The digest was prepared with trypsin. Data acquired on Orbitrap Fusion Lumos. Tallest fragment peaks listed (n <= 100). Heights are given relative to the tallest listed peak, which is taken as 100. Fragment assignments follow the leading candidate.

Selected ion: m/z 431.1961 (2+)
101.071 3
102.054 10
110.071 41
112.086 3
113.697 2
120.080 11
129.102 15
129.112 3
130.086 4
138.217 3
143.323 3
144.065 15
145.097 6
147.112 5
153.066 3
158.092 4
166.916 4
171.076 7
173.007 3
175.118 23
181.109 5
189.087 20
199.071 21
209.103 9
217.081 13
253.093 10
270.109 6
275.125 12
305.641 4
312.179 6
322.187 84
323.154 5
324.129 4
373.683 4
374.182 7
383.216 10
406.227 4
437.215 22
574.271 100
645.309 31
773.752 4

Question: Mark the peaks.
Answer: 110.071 = Imm-H; 112.086 = Imm-R-NH3; 120.080 = Imm-F; 129.112 = Imm-R; 158.092 = y1-NH3; 175.118 = y1; 181.109 = int(AH-CO); 189.087 = a2; 199.071 = b2-H2O; 209.103 = int(AH); 217.081 = b2; 253.093 = int(HD); 270.109 = b3-H2O; 322.187 = y2; 323.154 = y5++; 324.129 = int(AHD); 373.683 = y6++; 437.215 = y3; 574.271 = y4; 645.309 = y5

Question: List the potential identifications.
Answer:
#1 DTAHDFR: 99%